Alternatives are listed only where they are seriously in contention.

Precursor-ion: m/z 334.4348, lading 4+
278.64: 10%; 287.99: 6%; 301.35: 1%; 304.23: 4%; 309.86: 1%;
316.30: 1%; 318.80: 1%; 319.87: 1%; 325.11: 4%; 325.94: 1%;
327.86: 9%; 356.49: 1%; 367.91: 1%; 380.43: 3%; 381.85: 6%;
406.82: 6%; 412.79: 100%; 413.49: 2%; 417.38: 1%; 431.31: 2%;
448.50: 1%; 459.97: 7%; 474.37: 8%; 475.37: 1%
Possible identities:
1) VPDKGGHAVGLER, 0.99
Elemental formula: C57H95N19O18 | Theoretical neutral mass: 1333.7102 Da | Bonds covered: 4 of 12 | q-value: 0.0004 | Source protein: Cytochrome c oxidase subunit 5B, mitochondrial (CGI_10019936, K1PZT2) | Protein positions: 59-71 | Residues the ladder does not order: P2-V9, E12-R13
Peak annotations: y2 304.23; y4 474.37; y12^3+ 412.79; b10^2+ 459.97; y4 M+1 475.37

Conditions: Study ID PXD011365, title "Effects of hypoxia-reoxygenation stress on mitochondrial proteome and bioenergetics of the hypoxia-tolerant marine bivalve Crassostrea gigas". Species sampled: Magallana gigas. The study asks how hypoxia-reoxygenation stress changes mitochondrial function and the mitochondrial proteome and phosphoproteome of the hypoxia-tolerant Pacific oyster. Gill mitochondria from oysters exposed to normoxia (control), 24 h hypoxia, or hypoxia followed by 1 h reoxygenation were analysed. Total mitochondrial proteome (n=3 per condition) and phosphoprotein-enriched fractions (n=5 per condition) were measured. For digestion, trypsin was used. Fragmented by CID. Fragment tolerance: 0.5 m/z.